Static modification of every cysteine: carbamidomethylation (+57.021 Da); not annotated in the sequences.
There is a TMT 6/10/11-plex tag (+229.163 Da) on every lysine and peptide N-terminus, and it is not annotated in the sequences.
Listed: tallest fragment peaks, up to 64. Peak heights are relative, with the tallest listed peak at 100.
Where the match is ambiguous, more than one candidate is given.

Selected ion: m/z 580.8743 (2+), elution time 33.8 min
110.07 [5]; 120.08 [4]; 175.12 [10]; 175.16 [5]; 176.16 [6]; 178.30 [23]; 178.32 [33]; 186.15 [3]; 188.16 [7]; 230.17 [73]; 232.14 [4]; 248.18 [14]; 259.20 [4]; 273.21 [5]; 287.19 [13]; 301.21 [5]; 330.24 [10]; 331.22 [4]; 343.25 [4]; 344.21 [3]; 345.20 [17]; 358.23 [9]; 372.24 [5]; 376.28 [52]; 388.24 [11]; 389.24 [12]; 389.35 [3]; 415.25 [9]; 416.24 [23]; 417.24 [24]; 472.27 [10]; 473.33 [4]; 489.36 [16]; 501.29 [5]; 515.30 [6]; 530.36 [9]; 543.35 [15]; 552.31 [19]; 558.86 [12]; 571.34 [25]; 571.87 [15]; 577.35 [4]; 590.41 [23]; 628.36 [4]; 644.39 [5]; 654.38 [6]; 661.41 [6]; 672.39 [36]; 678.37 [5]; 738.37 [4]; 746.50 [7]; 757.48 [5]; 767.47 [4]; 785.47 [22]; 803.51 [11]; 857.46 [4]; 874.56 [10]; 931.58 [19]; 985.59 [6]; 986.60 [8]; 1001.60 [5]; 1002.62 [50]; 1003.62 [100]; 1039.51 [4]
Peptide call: GAGGVTIK
Estimated probability: 0.99
Chemical formula: C46[13C]8H95N11[15N]2O14
Backbone bonds with an ion: 7 of 7
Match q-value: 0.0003
Neutral mass: 1159.734 Da
Ion assignments:
cleaved tag: 230.17
a1: 259.20
b1: 287.19
a2: 330.24
b2: 358.23
y1: 376.28
b3: 415.25
b4: 472.27
y2: 489.36
a5: 543.35
b5: 571.34
precursor-H2O^2: 571.87
y3: 590.41
a6: 644.39
b6-H2O: 654.38
b6: 672.39
y5: 746.50
a7: 757.48
b7-H2O: 767.47
b7: 785.47
y6: 803.51
y7: 874.56

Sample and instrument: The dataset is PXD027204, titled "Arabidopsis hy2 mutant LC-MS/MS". Sample: Arabidopsis thaliana. The sample: strain: Col-4; material: seedlings; genotype: wild type; medium: half-strength Murashige and Skoog, 1% sucrose, agar; fraction: 5. The digest was prepared with trypsin. Acquired on Orbitrap Fusion Lumos with HCD.